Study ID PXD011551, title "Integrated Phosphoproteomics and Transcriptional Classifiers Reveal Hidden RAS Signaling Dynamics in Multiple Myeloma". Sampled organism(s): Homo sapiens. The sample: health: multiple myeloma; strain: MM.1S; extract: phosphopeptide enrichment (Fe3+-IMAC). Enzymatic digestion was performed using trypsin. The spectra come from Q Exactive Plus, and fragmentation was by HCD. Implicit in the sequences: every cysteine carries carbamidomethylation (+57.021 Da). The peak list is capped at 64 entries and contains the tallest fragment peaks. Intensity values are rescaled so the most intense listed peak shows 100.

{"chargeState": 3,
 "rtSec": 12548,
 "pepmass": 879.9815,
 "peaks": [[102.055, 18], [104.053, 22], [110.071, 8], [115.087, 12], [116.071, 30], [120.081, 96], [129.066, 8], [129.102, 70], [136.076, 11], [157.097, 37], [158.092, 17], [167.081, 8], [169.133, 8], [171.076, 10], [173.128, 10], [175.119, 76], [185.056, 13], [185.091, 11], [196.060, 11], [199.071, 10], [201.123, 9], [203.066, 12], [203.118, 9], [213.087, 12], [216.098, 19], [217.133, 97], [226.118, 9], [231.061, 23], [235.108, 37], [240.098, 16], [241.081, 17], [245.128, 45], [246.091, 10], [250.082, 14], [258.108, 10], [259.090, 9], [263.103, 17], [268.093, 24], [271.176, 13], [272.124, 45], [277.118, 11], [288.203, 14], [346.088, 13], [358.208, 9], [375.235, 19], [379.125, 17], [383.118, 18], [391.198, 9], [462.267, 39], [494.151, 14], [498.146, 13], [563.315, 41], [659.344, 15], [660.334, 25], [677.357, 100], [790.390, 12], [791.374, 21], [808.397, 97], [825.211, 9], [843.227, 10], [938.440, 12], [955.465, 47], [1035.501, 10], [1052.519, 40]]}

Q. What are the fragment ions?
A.
immonium E: 102.055
immonium M: 104.053
immonium F: 120.081
a2: 129.102
b2: 157.097
y1-NH3: 158.092
int. SL-CO: 173.128
y1: 175.119
int. DP-CO: 185.091
int. SL: 201.123
int. DD-CO: 203.066
int. DP: 213.087
int. NT: 216.098
int. PF-CO: 217.133
int. DD: 231.061
int. DF-CO: 235.108
int. PF: 245.128
int. MN: 246.091
int. DF: 263.103
y2-NH3: 271.176
b3: 272.124
int. FE: 277.118
y2: 288.203
int. DDD: 346.088
y3-NH3: 358.208
y3: 375.235
y4: 462.267
y5: 563.315
y6-H2O: 659.344
y6-NH3: 660.334
y6: 677.357
y7-H2O: 790.390
y7-NH3: 791.374
y7: 808.397
y8-NH3: 938.440
y8: 955.465
y9-NH3: 1035.501
y9: 1052.519

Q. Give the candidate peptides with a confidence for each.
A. GVDFES[Phospho]S[Phospho]EDDDDDPFMNTSSLR, 99%

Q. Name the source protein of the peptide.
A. Double-strand break repair protein MRE11 (MRE11, P49959), residues 683 to 704.

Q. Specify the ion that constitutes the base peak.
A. The ion y6 accounts for m/z 677.357: the last 6 residues (NTSSLR), charge 1+.